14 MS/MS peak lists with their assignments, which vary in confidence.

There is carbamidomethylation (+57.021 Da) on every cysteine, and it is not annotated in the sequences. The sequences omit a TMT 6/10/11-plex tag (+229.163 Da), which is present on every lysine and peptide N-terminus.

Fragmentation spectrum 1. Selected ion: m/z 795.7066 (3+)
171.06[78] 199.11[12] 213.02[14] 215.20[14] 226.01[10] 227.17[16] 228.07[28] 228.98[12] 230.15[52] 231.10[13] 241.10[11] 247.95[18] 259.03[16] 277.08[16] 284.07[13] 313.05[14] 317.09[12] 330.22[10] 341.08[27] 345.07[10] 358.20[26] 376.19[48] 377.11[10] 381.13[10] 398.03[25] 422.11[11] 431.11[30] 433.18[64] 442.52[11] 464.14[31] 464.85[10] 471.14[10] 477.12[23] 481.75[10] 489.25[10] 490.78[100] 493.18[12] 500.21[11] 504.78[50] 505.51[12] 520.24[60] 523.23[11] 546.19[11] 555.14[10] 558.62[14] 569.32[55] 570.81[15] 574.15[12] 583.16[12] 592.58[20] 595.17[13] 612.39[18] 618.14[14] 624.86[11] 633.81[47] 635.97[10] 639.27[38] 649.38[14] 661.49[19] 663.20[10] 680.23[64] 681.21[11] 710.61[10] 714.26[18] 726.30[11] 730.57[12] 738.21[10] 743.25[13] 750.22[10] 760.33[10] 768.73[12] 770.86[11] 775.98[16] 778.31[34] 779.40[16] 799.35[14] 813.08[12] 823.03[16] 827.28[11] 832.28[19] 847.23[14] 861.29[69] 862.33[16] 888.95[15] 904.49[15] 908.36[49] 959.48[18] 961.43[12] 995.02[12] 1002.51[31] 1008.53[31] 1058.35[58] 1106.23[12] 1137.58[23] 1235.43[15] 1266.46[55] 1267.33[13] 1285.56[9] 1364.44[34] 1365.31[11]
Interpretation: QFSGET[Phospho]FEEIIDCSGK - weak, 50%; else QFS[Phospho]GETFEEIIDCSGK - weak, 50%
Same sequence; the site is what is uncertain.
Annotated peaks, assuming the first: {"a1": 330.22, "b1 or y1-H2O": 358.20, "y1": 376.19, "y1 isotope": 377.11, "y2": 433.18, "y3": 520.24, "b8-H3PO4++": 569.32, "b8++": 618.14, "b9-H3PO4++": 633.81, "y4-NH3": 663.20, "y4": 680.23, "y4 isotope": 681.21, "y10++": 714.26, "b5-H2O": 760.33, "b5": 778.31, "b5 isotope": 779.40, "b6-H3PO4": 861.29, "b6-H3PO4 isotope": 862.33, "y6": 908.36, "b8": 1235.43, "b9-H3PO4": 1266.46, "b9-H3PO4 isotope": 1267.33, "b9": 1364.44, "b9 isotope": 1365.31}

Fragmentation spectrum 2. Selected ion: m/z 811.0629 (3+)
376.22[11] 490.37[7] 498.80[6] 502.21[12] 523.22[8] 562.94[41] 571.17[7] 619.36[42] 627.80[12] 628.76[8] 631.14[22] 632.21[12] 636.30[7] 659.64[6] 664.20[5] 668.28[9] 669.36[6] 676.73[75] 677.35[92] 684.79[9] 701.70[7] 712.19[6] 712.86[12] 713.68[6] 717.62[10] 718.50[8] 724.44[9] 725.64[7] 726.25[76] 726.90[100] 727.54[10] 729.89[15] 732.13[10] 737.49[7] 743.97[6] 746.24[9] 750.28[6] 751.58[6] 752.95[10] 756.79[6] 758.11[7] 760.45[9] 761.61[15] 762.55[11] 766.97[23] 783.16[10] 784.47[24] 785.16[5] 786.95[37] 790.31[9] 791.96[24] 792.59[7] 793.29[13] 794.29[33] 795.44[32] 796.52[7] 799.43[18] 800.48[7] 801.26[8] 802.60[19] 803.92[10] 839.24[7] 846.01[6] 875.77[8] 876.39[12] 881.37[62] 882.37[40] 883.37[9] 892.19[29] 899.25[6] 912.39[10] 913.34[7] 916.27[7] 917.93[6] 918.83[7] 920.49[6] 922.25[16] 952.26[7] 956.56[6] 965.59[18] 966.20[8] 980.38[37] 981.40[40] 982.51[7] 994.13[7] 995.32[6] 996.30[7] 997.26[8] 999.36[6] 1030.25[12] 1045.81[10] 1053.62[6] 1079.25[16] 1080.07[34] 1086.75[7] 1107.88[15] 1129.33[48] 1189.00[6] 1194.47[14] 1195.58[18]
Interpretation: HSS[Phospho]IFDQLDVVSYEEVVR - weak, 50%; else HS[Phospho]SIFDQLDVVSYEEVVR - weak, 50%
Same sequence; the site is what is uncertain.
Annotated peaks, assuming the first: {"y4": 502.21, "b3-H3PO4": 523.22, "b7++": 562.94, "b8++": 619.36, "b9-H3PO4++": 627.80, "y5": 631.14, "b4-H3PO4": 636.30, "b9++": 676.73, "b10++": 726.25, "b11-H2O++ or y13-H2O++": 766.97, "y6": 794.29, "y7": 881.37, "y7 isotope": 882.37, "b14-H3PO4++": 916.27, "b14++": 965.59, "y8": 980.38, "b15-H3PO4++": 981.40, "b6": 996.30, "b15++ or b16-H3PO4++": 1030.25, "b17++": 1129.33, "y10": 1194.47}

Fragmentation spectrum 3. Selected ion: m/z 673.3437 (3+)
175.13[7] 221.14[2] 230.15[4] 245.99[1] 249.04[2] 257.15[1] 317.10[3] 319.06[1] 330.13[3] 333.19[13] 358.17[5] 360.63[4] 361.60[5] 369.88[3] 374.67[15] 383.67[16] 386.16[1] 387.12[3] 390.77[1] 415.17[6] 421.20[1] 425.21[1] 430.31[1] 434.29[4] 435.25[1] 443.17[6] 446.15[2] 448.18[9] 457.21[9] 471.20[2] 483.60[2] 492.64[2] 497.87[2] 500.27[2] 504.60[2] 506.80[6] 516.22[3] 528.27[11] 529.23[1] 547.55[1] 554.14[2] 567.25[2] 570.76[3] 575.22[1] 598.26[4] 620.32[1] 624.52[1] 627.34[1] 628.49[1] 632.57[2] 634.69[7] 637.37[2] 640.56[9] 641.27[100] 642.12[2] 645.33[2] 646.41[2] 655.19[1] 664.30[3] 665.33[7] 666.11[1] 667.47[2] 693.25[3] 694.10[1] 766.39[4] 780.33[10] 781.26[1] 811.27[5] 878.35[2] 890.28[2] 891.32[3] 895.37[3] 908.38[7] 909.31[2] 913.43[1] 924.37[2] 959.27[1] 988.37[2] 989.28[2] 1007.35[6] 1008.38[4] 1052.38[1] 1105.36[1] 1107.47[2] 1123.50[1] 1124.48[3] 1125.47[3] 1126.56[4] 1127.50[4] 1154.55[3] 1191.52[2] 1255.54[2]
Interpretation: NAIHTFVQSGS[Phospho]HLAAR - moderate, 70%; else NAIHTFVQS[Phospho]GSHLAAR - very weak, 25%
Same sequence; the site is what is uncertain.
Annotated peaks, assuming the first: {"y1": 175.13, "y3": 317.10, "b4++": 333.19, "b5-H2O++": 374.67, "b5++": 383.67, "b2": 415.17, "b6-H2O++": 448.18, "b6++": 457.21, "b7++": 506.80, "b3": 528.27, "b3 isotope": 529.23, "b8++": 570.76, "p-H3PO4+++": 640.56, "b4": 665.33, "y7-H3PO4": 693.25, "y7-H3PO4 isotope": 694.10, "b5": 766.39, "y8-H3PO4": 780.33, "y8-H3PO4 isotope": 781.26, "b6-H2O": 895.37, "y9-H3PO4": 908.38, "y9-H3PO4 isotope": 909.31, "y11-H3PO4": 1154.55}

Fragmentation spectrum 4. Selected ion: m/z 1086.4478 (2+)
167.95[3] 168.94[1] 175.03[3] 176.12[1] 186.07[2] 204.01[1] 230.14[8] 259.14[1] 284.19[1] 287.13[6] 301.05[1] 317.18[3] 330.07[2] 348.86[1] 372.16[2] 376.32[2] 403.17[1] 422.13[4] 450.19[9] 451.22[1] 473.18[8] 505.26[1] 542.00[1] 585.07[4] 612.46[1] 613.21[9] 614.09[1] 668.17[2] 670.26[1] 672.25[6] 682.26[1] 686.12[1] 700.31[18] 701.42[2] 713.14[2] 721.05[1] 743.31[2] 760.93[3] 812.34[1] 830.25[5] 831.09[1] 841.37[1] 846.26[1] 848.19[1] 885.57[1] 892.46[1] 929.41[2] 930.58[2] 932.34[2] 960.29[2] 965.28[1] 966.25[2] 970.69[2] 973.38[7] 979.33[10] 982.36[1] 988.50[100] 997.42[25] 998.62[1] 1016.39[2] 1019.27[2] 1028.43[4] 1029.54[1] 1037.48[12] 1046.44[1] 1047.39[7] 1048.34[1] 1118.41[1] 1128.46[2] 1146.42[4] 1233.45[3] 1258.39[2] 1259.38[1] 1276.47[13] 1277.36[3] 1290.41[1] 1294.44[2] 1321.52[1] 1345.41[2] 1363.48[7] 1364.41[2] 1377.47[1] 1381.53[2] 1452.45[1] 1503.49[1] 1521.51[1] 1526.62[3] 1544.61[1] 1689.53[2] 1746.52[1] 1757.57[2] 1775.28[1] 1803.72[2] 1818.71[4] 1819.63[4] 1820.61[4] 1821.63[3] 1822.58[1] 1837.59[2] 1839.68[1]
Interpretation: GYYSPYSVSGSGS[Phospho]TAGS[Phospho]R - weak, 60%; else GYYSPYSVSGS[Phospho]GSTAGS[Phospho]R - very weak, 20%; else other - very weak, 20%
Same sequence; the site is what is uncertain.
Annotated peaks, assuming the first: {"y1": 175.03, "b1": 287.13, "y3-H3PO4": 301.05, "y4-H3PO4": 372.16, "a2": 422.13, "b2": 450.19, "b2 isotope": 451.22, "y5-H3PO4": 473.18, "b3": 613.21, "b3 isotope": 614.09, "a4": 672.25, "b4": 700.31, "b4 isotope": 701.42, "b6": 960.29, "p-H3PO4++": 1037.48, "b7": 1047.39, "b7 isotope": 1048.34, "b8": 1146.42, "b9": 1233.45}

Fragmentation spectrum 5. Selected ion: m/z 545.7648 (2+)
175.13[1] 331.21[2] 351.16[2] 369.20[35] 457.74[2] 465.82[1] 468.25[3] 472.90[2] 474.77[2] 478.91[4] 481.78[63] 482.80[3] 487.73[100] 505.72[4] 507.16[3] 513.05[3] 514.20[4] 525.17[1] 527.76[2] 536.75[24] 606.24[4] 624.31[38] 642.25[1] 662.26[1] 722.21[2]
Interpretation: THSS[Phospho]PPR - strong, 90%; else THS[Phospho]SPPR - very weak, 5%
Same sequence; the site is what is uncertain.
Annotated peaks, assuming the first: {"y1": 175.13, "b1": 331.21, "y3-H2O": 351.16, "y3": 369.20, "b2": 468.25, "y5-H3PO4": 525.17, "p-H2O++": 536.75, "y5-NH3": 606.24, "b4-H3PO4": 624.31, "y6-H3PO4": 662.26}

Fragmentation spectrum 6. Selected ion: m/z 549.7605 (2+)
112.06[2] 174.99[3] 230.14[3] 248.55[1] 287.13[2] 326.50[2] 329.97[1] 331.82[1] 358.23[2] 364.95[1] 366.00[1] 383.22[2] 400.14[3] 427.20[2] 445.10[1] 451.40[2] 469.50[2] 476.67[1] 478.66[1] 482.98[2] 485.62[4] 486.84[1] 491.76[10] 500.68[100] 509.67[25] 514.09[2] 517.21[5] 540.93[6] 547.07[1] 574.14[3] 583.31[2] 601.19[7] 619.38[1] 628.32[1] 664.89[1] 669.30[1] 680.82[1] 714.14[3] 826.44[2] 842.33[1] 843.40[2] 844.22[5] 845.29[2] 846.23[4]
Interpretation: GASSS[Phospho]PQR - weak, 40%; else GAS[Phospho]SSPQR - very weak, 35%; else GASS[Phospho]SPQR - very weak, 25%
Same sequence; the site is what is uncertain.
Annotated peaks, assuming the first: {"y1": 174.99, "b1": 287.13, "y3": 400.14, "p-H3PO4++": 500.68, "p-H2O++": 540.93, "b5-H3PO4": 601.19, "y7-H3PO4": 714.14, "b7-H3PO4": 826.44}

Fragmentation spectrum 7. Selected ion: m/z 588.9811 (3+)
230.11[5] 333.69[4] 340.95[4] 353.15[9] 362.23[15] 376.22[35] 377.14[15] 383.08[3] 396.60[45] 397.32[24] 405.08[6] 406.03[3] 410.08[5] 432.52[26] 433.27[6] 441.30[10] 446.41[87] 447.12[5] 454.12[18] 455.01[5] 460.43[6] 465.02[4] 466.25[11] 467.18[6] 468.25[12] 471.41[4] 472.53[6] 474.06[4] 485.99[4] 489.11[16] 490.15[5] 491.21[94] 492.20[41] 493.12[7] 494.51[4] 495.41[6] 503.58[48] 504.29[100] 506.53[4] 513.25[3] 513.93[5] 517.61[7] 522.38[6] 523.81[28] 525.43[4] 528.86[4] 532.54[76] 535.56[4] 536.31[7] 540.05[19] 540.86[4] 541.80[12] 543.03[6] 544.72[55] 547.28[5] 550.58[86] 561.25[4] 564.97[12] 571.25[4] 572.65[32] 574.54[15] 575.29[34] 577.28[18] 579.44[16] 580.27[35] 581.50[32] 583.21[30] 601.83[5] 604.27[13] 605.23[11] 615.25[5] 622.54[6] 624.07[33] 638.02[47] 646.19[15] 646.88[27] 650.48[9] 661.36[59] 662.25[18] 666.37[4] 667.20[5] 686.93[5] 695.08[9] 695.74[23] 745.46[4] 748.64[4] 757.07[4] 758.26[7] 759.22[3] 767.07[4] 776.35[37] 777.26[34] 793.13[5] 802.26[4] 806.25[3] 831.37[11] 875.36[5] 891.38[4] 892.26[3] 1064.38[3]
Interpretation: VHISGS[Phospho]VDGLDK - strong, 95%
Annotated peaks: {"b5++": 362.23, "y1": 376.22, "b6-H3PO4++": 396.60, "b2": 466.25, "y2": 491.21, "y2 isotope": 492.20, "b8-H3PO4++": 503.58, "b9-H3PO4++": 532.54, "y9-H3PO4++": 544.72, "y8++": 550.58, "b3": 579.44, "p-H2O+++": 583.21, "y3": 604.27, "b10++": 638.02, "b11-H3PO4++": 646.19, "y10++": 650.48, "y4": 661.36, "y4 isotope": 662.25, "b4": 666.37, "b11++": 695.74, "y5": 776.35, "y6": 875.36, "b7-H3PO4": 891.38, "b7-H3PO4 isotope": 892.26}

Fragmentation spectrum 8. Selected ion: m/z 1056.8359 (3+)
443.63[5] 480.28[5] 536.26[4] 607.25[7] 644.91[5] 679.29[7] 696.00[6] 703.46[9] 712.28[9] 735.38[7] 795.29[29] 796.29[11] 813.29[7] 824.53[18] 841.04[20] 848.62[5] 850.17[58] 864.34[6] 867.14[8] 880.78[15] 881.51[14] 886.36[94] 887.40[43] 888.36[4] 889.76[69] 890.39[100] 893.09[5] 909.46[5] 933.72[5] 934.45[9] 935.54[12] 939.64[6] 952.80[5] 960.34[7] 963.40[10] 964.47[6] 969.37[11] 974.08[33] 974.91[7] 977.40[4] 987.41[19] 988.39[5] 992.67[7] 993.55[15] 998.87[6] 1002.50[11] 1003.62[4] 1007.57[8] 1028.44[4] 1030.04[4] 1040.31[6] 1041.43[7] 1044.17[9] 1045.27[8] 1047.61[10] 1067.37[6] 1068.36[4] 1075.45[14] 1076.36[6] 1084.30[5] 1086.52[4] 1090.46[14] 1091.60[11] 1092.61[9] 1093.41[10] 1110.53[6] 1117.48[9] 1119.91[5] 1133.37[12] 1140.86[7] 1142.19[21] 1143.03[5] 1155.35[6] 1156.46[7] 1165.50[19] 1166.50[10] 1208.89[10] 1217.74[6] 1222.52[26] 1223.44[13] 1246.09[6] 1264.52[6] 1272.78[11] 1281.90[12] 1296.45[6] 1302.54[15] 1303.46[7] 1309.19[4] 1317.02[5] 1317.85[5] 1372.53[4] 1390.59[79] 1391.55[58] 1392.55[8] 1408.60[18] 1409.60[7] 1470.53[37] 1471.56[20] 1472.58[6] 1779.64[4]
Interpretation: no peptide assigned

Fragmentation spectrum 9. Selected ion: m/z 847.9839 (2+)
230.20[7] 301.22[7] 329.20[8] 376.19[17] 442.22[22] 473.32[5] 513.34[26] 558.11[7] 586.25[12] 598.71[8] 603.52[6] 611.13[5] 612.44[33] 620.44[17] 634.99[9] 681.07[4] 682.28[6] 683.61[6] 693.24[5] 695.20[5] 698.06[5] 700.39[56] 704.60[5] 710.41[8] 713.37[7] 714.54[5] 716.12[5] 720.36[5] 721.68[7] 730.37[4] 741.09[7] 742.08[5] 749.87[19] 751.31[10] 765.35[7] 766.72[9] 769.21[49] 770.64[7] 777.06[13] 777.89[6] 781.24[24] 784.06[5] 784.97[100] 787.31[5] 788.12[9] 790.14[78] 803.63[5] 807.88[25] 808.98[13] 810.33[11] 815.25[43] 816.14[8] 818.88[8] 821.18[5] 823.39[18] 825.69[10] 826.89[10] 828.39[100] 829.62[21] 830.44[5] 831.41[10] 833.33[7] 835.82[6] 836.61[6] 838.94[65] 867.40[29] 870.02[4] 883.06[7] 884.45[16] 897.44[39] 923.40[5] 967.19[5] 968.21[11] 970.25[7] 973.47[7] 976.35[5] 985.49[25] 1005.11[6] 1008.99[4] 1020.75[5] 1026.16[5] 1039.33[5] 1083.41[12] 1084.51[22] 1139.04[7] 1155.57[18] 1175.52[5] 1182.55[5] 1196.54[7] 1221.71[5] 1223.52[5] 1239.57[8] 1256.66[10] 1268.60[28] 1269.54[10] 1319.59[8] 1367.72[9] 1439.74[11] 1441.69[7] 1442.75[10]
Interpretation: VLAVTDS[Phospho]PARK - very strong, 99%
Annotated peaks: {"a1": 301.22, "b1": 329.20, "y1": 376.19, "b2": 442.22, "b3": 513.34, "y3-NH3": 586.25, "b4": 612.44, "y10-H3PO4++": 634.99, "y4": 700.39, "b5": 713.37, "b6": 828.39, "p-H2O++": 838.94, "y5": 867.40, "y6-H3PO4": 884.45, "b7-H3PO4": 897.44, "y7-H3PO4": 985.49, "y7": 1083.41, "y8-H3PO4": 1084.51, "y9-H3PO4": 1155.57, "y8": 1182.55, "b10-H3PO4": 1221.71, "y10-H3PO4": 1268.60, "y10-H3PO4 isotope": 1269.54, "b10": 1319.59}

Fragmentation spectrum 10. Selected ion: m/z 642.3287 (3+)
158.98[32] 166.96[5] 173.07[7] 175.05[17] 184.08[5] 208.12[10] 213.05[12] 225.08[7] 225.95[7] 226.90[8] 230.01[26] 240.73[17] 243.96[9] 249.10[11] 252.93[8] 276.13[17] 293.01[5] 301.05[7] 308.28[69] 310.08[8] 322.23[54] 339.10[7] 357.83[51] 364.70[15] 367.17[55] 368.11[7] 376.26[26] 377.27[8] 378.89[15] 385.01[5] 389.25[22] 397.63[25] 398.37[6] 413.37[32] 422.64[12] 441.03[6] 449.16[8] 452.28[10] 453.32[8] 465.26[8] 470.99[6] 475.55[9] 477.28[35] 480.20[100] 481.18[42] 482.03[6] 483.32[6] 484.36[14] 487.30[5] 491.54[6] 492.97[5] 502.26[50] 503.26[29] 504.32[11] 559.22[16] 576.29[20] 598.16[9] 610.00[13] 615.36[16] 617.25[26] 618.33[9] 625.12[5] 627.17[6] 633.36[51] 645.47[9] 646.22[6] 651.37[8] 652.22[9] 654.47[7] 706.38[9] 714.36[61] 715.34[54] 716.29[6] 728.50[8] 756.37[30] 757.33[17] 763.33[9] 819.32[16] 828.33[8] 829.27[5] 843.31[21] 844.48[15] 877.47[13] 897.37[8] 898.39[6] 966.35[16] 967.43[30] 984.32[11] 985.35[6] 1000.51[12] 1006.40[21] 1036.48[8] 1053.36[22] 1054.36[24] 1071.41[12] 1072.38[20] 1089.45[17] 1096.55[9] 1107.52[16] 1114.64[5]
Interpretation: HLYISSS[Phospho]NPDLITR - weak, 40%; else HLYISS[Phospho]SNPDLITR - weak, 40%; else HLYIS[Phospho]SSNPDLITR - very weak, 15%
Same sequence; the site is what is uncertain.
Annotated peaks, assuming the first: {"y1": 175.05, "b1++": 184.08, "b2++": 240.73, "y2": 276.13, "b3++": 322.23, "a1": 339.10, "y6++": 357.83, "b1": 367.17, "b1 isotope": 368.11, "b4++": 378.89, "y3": 389.25, "y8-H3PO4++": 449.16, "a2": 452.28, "b2": 480.20, "b2 isotope": 481.18, "y4": 502.26, "a3": 615.36, "y5": 617.25, "y5 isotope": 618.33, "y6": 714.36, "b4": 756.37, "b4 isotope": 757.33, "y7": 828.33, "y8-H3PO4": 897.37, "y8-H3PO4 isotope": 898.39}

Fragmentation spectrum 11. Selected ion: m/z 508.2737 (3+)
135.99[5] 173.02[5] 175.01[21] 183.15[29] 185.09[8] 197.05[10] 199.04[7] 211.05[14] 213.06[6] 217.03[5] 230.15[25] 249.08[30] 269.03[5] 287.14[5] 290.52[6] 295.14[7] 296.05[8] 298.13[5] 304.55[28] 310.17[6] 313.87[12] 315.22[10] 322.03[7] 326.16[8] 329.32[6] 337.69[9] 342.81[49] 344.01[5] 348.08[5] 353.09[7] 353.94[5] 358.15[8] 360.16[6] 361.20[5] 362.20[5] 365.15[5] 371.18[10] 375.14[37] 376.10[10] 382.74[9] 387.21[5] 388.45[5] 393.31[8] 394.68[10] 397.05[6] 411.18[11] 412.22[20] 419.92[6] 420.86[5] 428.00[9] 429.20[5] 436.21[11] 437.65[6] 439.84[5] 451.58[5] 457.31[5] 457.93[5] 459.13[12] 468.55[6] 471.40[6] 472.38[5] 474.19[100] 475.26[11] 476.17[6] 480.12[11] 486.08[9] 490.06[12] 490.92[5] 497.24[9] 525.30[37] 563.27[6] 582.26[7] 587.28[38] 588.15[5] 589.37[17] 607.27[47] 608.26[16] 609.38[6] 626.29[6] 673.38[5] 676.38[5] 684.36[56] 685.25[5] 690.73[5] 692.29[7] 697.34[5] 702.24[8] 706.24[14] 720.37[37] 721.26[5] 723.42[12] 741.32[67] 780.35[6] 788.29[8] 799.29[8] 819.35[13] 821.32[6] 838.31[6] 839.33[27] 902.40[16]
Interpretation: LS[Phospho]LTDPLVAER - strong, 85%; else LSLT[Phospho]DPLVAER - very weak, 10%
Same sequence; the site is what is uncertain.
Annotated peaks, assuming the first: {"y1": 175.01, "a1": 315.22, "y6++": 342.81, "y3-NH3": 358.15, "b5-H3PO4++": 371.18, "y3": 375.14, "y3 isotope": 376.10, "b5-H2O++": 411.18, "b2-H3PO4": 412.22, "y4": 474.19, "y4 isotope": 475.26, "b7++ or b3-H3PO4": 525.30, "y5": 587.28, "y5 isotope": 588.15, "y6": 684.36, "y6 isotope": 685.25, "b4-H2O": 706.24, "b5-H3PO4": 741.32, "y7": 799.29, "b5": 839.33}

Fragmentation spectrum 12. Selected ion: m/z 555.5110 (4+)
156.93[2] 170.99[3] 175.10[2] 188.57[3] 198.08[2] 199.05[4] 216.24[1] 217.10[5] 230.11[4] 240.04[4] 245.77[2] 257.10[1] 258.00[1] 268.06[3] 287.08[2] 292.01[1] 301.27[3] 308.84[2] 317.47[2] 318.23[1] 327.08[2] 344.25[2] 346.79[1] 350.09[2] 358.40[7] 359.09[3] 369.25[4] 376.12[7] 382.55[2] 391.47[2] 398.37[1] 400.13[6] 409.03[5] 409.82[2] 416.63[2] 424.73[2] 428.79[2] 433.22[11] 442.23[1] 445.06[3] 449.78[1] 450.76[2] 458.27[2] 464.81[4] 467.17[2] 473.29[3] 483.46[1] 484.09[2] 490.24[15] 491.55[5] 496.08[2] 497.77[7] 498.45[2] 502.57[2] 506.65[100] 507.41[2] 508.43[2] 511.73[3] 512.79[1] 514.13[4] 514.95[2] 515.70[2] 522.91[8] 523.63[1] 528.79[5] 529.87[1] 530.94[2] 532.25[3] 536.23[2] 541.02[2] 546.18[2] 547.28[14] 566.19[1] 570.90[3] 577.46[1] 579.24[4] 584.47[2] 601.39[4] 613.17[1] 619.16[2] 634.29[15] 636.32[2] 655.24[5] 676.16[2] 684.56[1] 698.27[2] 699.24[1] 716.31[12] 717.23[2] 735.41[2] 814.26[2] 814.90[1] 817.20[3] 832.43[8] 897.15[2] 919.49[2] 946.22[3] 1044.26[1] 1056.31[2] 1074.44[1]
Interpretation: S[Phospho]QSSDTEQQSPTSGGGK - weak, 45%; else SQS[Phospho]SDTEQQSPTSGGGK - very weak, 25%; else SQSS[Phospho]DTEQQSPTSGGGK - very weak, 25%
Same sequence; the site is what is uncertain.
Annotated peaks, assuming the first: {"y1++": 188.57, "y2++": 217.10, "y1": 376.12, "y7++": 416.63, "y2": 433.22, "y3": 490.24, "b3-H3PO4": 514.13, "b3-H3PO4 isotope": 514.95, "y4": 547.28, "y5": 634.29, "b5-H3PO4": 716.31, "b5-H3PO4 isotope": 717.23, "y6": 735.41, "y7": 832.43, "b8-H3PO4": 1074.44}

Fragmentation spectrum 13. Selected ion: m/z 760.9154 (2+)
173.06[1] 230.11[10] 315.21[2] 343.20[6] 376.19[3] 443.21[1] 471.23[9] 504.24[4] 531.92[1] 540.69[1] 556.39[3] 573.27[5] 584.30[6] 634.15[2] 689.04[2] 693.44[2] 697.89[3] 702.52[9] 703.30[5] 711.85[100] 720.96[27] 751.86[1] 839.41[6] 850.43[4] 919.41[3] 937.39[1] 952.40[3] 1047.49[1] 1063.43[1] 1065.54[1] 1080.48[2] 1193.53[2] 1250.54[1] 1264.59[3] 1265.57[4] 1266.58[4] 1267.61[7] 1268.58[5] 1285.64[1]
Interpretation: LQLHES[Phospho]QK - very strong, 99%
Annotated peaks: {"a1": 315.21, "b1": 343.20, "y1": 376.19, "a2": 443.21, "b2": 471.23, "y2": 504.24, "a3": 556.39, "y3-H3PO4": 573.27, "b3": 584.30, "y4-H3PO4": 702.52, "p-H3PO4++": 711.85, "y5-H3PO4": 839.41, "b5": 850.43, "b6-H3PO4": 919.41, "y6-H3PO4": 952.40, "b7-H3PO4": 1047.49, "y7-H3PO4": 1080.48}

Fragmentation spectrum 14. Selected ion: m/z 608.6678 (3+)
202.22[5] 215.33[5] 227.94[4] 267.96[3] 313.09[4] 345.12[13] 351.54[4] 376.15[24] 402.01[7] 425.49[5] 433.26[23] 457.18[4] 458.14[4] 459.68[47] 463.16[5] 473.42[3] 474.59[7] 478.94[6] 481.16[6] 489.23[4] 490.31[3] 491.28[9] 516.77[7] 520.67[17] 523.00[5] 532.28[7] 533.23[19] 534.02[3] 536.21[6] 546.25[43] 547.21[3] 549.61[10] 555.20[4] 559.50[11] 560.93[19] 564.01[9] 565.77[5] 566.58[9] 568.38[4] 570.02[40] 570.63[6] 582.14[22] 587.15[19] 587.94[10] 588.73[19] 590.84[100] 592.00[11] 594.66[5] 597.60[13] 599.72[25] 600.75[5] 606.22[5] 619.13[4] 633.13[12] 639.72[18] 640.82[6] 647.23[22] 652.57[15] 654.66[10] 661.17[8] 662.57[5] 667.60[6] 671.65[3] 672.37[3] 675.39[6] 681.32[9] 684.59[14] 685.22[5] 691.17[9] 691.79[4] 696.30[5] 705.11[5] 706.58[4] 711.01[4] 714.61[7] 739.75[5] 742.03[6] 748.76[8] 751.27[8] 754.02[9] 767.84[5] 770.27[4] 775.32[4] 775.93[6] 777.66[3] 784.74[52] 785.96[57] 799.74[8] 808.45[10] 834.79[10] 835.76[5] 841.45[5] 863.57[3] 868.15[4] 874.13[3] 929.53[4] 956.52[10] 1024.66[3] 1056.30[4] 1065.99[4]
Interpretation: DKFS[Phospho]FDLGK - very strong, 99%
Annotated peaks: {"b1": 345.12, "y1": 376.15, "y2": 433.26, "b4-H3PO4++": 459.68, "b5-H3PO4++": 533.23, "y3": 546.25, "y3 isotope": 547.21, "b5++": 582.14, "b6-H3PO4++": 590.84, "b6++": 639.72, "b7-H3PO4++": 647.23, "y5": 808.45}

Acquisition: Organism(s): Homo sapiens. Note that the instrument was Orbitrap Fusion. Fragments were measured at unit resolution, so match them within 0.5 m/z.